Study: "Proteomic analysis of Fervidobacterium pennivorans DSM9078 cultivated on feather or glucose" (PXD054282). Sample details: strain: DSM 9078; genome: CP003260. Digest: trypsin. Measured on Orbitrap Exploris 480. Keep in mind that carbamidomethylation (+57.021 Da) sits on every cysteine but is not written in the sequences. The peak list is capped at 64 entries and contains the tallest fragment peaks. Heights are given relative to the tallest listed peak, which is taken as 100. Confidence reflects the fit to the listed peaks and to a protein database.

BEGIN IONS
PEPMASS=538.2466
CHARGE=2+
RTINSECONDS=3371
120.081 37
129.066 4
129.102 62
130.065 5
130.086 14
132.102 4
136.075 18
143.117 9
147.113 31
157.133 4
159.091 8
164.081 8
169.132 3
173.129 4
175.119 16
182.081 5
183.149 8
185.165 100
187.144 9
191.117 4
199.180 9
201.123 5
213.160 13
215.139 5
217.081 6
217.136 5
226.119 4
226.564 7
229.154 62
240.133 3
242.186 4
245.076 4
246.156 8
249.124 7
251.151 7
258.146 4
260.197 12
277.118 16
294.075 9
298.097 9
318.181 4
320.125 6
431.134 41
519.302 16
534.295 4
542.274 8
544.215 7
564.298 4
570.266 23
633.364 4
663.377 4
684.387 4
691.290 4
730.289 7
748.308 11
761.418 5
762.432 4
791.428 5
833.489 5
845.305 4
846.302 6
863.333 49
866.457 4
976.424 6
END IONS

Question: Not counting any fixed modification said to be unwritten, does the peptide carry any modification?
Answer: No, none.

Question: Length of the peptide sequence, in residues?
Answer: Its length is 9 residues.

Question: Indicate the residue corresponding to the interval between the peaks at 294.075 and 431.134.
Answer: The gap amounts to 137.059; the matching residue is histidine (H) at residue mass 137.059.

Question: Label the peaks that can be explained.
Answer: 294.075 is y2, 431.134 is y3, 544.215 is y4, 691.290 is y5, 748.308 is y6, 863.333 is y7, 976.424 is y8, 213.160 is b2, 185.165 is a2, 318.181 is internal GFL, 320.125 is internal DGF, 120.081 is immonium F

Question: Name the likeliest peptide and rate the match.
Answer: VIDGFLHCD
Confidence: 99%